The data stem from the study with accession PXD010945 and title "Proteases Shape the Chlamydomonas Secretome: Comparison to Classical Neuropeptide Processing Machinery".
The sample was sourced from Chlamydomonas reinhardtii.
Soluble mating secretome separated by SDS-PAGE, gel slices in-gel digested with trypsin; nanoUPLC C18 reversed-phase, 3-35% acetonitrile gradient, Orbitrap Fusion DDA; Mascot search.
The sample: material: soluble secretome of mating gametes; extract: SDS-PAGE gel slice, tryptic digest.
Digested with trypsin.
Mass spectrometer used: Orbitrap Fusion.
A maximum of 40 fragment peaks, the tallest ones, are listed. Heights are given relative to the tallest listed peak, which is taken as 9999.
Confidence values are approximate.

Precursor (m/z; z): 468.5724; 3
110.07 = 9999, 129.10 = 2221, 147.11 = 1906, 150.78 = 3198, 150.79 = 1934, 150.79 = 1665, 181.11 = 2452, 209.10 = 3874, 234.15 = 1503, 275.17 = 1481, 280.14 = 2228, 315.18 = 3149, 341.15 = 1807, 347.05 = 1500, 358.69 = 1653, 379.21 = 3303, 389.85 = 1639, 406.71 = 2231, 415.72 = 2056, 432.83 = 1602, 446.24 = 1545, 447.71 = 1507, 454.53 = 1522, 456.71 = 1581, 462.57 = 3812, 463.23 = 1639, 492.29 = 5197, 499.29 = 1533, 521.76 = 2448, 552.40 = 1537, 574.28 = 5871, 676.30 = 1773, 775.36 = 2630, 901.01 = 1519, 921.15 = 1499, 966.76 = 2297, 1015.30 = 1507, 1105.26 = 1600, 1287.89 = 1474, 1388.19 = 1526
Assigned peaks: 110.07 = immonium H | 129.10 = y1-H2O | 147.11 = y1 | 181.11 = a2 | 209.10 = b2 | 234.15 = y2 | 280.14 = b3 | 315.18 = b6++ | 341.15 = internal PDQ | 358.69 = b7++ | 379.21 = b4 | 406.71 = b8-H2O++ | 415.72 = b8++ | 447.71 = y8-H2O++ | 456.71 = y8++ | 462.57 = p-H2O+++ | 492.29 = b5 | 521.76 = b10++ | 574.28 = y5 | 775.36 = y7
Candidates, best first: {"HAAVIHSNPDQSK": 0.99}
Mods: none; Monoisotopic mass: 1402.6953 Da; Error: +0.0 ppm; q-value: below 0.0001; Protein: Poly A polymerase head domain-containing protein (CHLRE_17g726100v5, A0A2K3CQM2); Residues: 193-205; Protein's organism: Chlamydomonas reinhardtii; Neutral mass: 1402.695 Da; Stretches of unproven order: H1-A2, P9-D10